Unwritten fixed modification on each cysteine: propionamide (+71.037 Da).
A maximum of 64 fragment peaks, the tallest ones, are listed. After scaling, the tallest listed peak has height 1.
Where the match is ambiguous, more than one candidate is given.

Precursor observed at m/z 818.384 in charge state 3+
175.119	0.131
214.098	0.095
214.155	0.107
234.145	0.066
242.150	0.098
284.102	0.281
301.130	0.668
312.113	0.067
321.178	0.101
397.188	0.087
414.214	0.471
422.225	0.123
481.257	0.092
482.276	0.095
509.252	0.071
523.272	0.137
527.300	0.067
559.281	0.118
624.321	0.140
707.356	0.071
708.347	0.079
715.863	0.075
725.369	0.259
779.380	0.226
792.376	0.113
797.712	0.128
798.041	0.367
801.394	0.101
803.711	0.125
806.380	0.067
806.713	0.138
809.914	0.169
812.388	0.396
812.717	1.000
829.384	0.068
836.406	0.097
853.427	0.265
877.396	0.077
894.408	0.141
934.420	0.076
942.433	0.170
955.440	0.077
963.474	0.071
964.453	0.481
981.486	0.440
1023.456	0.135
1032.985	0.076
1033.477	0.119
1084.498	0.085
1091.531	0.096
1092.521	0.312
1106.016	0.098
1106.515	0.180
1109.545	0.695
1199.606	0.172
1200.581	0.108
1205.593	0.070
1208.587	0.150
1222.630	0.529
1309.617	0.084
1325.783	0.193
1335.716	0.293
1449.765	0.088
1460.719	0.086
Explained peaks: y1 = 175.119 | y4 = 523.272 | y6 = 708.347 | y7 = 779.380 | y8 = 894.408 | y9 = 1023.456 | y11 = 1208.587 | y12 = 1309.617 | y17++ = 964.453 | y18++ = 1032.985 | y19++ = 1106.515 | b2 = 242.150 | b12++ = 715.863 | y8-NH3 = 877.396 | y17-H2O++ = 955.440 | b4-NH3 = 509.252 | b12-NH3++ = 707.356 | b14-NH3++ = 829.384 | a2 = 214.155 | parent-H2O+++ = 812.388 | parent-NH3+++ = 812.717
Peptide: QLFHPEQLITGKEDAANNYAR + a calcium ion in place of two protons (+37.947 Da) (site open), probability 0.90

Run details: Taxonomy: Homo sapiens. The study examines how H3.3K27M oncohistones drive CREB5/ID1 expression to sustain stem-like states in diffuse intrinsic pontine glioma cells, and how CREB5 cooperates with BRG1. Flag-tag immunoprecipitation coupled with mass spectrometry was used to identify interaction partners of a Flag-tagged bait, compared with an empty-vector control. Peptides were generated by digestion with trypsin. Fragment spectra were generated by HCD and measured on Q Exactive HF.